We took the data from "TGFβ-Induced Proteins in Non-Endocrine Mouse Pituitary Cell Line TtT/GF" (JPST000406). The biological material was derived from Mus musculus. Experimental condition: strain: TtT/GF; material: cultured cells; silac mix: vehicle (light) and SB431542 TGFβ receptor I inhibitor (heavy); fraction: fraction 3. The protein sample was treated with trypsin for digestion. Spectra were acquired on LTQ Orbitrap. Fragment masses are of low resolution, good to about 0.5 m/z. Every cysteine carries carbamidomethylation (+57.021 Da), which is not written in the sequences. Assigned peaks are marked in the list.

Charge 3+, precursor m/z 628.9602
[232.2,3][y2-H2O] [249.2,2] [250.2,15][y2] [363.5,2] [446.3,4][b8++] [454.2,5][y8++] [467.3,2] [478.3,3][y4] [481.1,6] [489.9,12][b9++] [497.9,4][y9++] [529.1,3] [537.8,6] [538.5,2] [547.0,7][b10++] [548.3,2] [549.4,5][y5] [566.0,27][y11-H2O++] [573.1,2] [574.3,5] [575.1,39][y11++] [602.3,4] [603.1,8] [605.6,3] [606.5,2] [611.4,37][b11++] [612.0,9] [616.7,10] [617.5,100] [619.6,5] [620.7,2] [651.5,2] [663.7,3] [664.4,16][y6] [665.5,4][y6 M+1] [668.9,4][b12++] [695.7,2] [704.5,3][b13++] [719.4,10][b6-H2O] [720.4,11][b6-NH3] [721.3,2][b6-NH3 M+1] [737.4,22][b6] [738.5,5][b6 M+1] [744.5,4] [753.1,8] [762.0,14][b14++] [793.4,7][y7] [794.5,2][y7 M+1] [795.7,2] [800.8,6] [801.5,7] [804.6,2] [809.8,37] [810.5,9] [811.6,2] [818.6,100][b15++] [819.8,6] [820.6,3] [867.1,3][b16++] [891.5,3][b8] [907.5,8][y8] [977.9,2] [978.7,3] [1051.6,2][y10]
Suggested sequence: QHLENDPGSNEDADIPK(+6)
Chance of being right: 0.99
Competing matches: none close
Mods: a heavy SILAC label on K17
Monoisotopic mass: 1883.8593 Da
Share of listed intensity explained: 58%
Backbone bonds with an ion: 11 of 16
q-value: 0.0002
Organism: Mus musculus
Order not fixed by the main ion series: Q1-D6